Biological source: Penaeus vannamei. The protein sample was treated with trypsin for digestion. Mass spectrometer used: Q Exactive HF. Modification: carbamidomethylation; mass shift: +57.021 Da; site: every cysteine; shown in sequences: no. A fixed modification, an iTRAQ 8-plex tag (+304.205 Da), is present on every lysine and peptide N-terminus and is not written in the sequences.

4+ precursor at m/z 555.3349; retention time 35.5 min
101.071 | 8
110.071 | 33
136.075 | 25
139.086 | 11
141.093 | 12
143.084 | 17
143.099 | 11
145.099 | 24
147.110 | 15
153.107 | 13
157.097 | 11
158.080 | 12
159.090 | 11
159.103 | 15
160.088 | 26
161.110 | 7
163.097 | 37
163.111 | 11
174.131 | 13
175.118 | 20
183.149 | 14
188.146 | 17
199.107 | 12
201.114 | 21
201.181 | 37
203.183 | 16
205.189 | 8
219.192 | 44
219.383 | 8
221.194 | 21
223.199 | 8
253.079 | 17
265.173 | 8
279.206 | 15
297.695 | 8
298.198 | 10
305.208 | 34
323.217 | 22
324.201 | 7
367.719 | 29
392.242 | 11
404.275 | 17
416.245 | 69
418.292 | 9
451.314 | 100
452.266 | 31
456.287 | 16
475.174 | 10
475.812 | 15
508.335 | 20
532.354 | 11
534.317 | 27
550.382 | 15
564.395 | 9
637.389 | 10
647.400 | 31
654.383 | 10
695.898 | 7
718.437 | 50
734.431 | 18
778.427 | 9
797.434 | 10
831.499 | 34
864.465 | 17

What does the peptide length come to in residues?
Length: 12 residues.

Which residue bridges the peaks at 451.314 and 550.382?
The observed gap, 99.068, agrees with the residue mass of valine (V), 99.068.

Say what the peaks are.
whole tag: 305.208
b1: 404.275
y1: 451.314
b4 2+: 475.812
b5 2+: 532.354
y2: 550.382
b7 2+: 654.383
b8-H2O 2+: 695.898
b9 2+: 778.427

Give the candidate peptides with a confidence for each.
VGGKLEDTM(+15.99)LVK (0.99)

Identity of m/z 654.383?
Identity of m/z 654.383: b7 2+ - the first 7 residues (VGGKLED), charge 2+.